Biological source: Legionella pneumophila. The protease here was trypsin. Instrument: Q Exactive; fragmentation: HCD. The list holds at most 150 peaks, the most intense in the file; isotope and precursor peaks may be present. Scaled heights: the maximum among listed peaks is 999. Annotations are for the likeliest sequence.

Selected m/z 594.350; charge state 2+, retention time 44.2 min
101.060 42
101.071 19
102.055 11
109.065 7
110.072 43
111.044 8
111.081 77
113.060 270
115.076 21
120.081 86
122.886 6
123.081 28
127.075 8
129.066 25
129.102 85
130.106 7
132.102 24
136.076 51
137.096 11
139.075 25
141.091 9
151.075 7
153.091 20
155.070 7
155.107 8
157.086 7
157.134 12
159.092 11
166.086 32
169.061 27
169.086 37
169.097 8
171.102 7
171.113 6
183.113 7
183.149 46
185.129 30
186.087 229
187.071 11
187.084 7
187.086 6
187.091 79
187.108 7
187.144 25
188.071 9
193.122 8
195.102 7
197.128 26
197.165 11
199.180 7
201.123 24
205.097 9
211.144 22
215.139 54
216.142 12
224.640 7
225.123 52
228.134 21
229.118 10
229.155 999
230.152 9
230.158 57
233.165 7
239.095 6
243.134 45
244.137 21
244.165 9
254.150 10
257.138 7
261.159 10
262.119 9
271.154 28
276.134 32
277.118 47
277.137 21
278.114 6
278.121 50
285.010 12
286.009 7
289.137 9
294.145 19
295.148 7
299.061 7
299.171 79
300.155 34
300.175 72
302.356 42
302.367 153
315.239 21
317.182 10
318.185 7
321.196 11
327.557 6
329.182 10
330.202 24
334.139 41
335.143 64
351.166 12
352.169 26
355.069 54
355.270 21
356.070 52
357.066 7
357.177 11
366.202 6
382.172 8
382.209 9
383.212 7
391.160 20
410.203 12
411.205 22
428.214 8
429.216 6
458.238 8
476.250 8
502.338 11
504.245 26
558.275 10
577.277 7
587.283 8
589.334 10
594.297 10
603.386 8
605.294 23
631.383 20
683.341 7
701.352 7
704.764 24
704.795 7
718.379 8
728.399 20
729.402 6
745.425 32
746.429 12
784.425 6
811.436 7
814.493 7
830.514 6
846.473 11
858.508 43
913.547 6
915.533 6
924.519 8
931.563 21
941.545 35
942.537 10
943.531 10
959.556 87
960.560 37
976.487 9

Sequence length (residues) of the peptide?
It has 10 residues.

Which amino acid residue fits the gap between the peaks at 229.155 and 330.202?
The gap equals 101.047 and corresponds to threonine (T), which has a residue mass of 101.048.

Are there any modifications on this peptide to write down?
The answer is no.

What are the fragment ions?
132.102 -> y1 +L, 229.155 -> y2 +P, 330.202 -> y3 +T, 355.270 -> b3 +KIL, 502.338 -> b4 +F, 631.383 -> b5 +E, 745.425 -> b6 +N, 858.508 -> b7 +L, 959.556 -> b8 +T, 211.144 -> y2-H2O, 728.399 -> b6-NH3, 941.545 -> b8-H2O, 603.386 -> a5, 830.514 -> a7, 931.563 -> a8, 329.182 -> internal-NLT, 357.177 -> internal-ENL, 391.160 -> internal-FEN, 504.245 -> internal-LFEN, 102.055 -> imm(E), 120.081 -> imm(F), 230.158 -> y2 iso1, 729.402 -> b6-NH3 iso1, 746.429 -> b6 iso1, 960.560 -> b8 iso1

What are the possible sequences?
KILFENLTPL
Estimated confidence: highly likely, 90%

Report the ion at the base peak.
m/z 229.155 is labelled y2, which refers to the last 2 residues (PL), charge 1+.